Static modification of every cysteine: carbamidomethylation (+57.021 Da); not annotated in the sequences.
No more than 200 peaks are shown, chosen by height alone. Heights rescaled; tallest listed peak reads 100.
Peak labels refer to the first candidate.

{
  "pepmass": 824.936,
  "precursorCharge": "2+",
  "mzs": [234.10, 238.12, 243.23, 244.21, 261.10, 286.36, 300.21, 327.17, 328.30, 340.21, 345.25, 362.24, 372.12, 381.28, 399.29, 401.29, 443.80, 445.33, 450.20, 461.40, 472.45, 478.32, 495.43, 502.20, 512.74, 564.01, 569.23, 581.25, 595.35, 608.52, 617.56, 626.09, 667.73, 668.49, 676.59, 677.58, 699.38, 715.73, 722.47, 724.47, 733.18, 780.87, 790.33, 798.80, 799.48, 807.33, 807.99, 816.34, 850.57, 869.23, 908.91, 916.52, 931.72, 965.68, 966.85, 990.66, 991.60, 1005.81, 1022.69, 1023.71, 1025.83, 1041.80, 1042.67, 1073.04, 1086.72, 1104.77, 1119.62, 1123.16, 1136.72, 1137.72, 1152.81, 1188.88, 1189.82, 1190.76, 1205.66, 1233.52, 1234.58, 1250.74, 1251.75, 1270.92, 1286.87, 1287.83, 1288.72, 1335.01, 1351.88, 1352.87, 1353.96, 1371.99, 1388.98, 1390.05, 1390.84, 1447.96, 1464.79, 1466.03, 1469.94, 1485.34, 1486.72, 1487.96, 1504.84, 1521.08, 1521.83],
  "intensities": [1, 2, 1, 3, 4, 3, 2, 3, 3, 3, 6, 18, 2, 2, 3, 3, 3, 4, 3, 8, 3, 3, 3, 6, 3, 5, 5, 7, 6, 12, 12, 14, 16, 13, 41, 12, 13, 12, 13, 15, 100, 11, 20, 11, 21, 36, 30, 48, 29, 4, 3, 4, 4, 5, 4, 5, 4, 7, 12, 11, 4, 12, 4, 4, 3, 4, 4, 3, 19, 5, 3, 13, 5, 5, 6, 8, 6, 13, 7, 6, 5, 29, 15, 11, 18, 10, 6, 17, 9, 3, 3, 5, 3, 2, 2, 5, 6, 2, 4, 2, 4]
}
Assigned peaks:
mz,ion
733.18,y13 2+
816.34,precursor-H2O 2+
676.59,y12 2+
1287.83,b12
850.57,y7
799.48,b8
1136.72,y10
362.24,y3
1351.88,y12
1288.72,b12 isotope
626.09,y11 2+
722.47,y6
1250.74,y11
608.52,y5
1041.80,b10
1022.69,y9
1352.87,y12 isotope
1388.98,b13
461.40,y4
1251.75,y11 isotope
345.25,y3-NH3
1137.72,y10 isotope
965.68,y8
1119.62,y10-NH3
1042.67,b10 isotope
1464.79,y13
399.29,b4
495.43,b5-H2O
244.21,y2-NH3
1390.05,b13 isotope
381.28,b4-H2O
243.23,y2-H2O
Rank 1: AILTNNGDKNFVTNK
Match probability: 0.99
PTMs: none
Elemental formula: C71H117N21O24
Theoretical neutral mass: 1647.8580 Da
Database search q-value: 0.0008
From protein: Manganese transport regulator (feoA, A0A0H3K6K5)
Residues: 12-26
Taxon: Staphylococcus aureus
Neutral mass: 1647.857 Da
Order not shown by the fragments: A1-I2, N14-K15

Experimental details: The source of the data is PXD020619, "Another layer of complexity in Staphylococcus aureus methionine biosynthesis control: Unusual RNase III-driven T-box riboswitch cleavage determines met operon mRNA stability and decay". The sample analysed here came from Staphylococcus aureus subsp. aureus str. Newman. Recorded for this sample: strain: Newman; material: cells; medium: chemically defined medium without methionine; treatment: methionine addition after methionine deprivation; dose: 10 mM methionine. Proteolysis: trypsin. Expect fragment mass errors of up to 0.5 m/z.